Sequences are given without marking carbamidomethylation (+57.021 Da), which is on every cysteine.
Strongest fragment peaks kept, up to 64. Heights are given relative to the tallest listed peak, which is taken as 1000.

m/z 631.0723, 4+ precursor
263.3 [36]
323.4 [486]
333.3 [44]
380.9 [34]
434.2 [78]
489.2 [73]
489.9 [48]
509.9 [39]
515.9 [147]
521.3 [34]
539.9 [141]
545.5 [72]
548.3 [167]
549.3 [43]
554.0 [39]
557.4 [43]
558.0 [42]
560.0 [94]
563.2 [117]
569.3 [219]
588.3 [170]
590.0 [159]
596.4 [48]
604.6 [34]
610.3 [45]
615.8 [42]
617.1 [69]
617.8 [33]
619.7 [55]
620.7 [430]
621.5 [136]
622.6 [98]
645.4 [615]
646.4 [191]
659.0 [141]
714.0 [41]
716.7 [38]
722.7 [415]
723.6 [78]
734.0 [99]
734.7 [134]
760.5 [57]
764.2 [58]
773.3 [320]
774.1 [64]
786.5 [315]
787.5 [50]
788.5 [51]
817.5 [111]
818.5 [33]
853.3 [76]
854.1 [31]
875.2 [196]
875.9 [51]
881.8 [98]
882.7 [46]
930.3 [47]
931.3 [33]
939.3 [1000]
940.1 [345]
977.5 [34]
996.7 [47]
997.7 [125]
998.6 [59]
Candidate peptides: {"KDYVKVKVEPSGITCGDPPERF": "90%"}
Modified residues: only the fixed ones
Share of listed intensity explained: 58%
Bond coverage: 7 of 21
Observed mass: 2520.260 Da
Fragment assignments:
263.3 [36] "?"
323.4 [486] "y5++"
333.3 [44] "?"
380.9 [34] "?"
434.2 [78] "y3-NH3"
489.2 [73] "?"
489.9 [48] "?"
509.9 [39] "?"
515.9 [147] "b14+++"
521.3 [34] "?"
539.9 [141] "y9++"
545.5 [72] "?"
548.3 [167] "y4"
549.3 [43] "y4 M+1"
554.0 [39] "?"
557.4 [43] "?"
558.0 [42] "?"
560.0 [94] "?"
563.2 [117] "?"
569.3 [219] "b15+++"
588.3 [170] "b16+++"
590.0 [159] "?"
596.4 [48] "?"
604.6 [34] "?"
610.3 [45] "?"
615.8 [42] "?"
617.1 [69] "?"
617.8 [33] "?"
619.7 [55] "?"
620.7 [430] "?"
621.5 [136] "?"
622.6 [98] "?"
645.4 [615] "y5"
646.4 [191] "y5 M+1"
659.0 [141] "b18+++"
714.0 [41] "?"
716.7 [38] "?"
722.7 [415] "b13++"
723.6 [78] "?"
734.0 [99] "?"
734.7 [134] "?"
760.5 [57] "y6"
764.2 [58] "?"
773.3 [320] "b14++"
774.1 [64] "?"
786.5 [315] "b21+++"
787.5 [50] "?"
788.5 [51] "?"
817.5 [111] "y7"
818.5 [33] "y7 M+1"
853.3 [76] "?"
854.1 [31] "?"
875.2 [196] "?"
875.9 [51] "?"
881.8 [98] "b16++"
882.7 [46] "?"
930.3 [47] "?"
931.3 [33] "?"
939.3 [1000] "b17++"
940.1 [345] "?"
977.5 [34] "y8"
996.7 [47] "?"
997.7 [125] "?"
998.6 [59] "?"

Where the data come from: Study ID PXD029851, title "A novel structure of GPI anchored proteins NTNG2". Sample organism: Homo sapiens. The study examines which ethanolamine-phosphate on the GPI glycan (on the second or third mannose) bridges the GPI-anchored protein NTNG2. HA-tagged NTNG2 expressed in Expi293F cells was released by PI-PLC, purified, and its C-terminal GPI-linked peptide was characterised by LC-MS/MS. A single run is deposited. Recorded for this sample: strain: Expi293F; material: purified protein from PI-PLC-released cell supernatant; genotype: transient expression of HA-NTNG2; extract: HA affinity purification, in-gel chymotrypsin digest. Digested with chymotrypsin. Spectra were acquired on LTQ Orbitrap Velos. Fragment masses are of low resolution, good to about 0.5 m/z.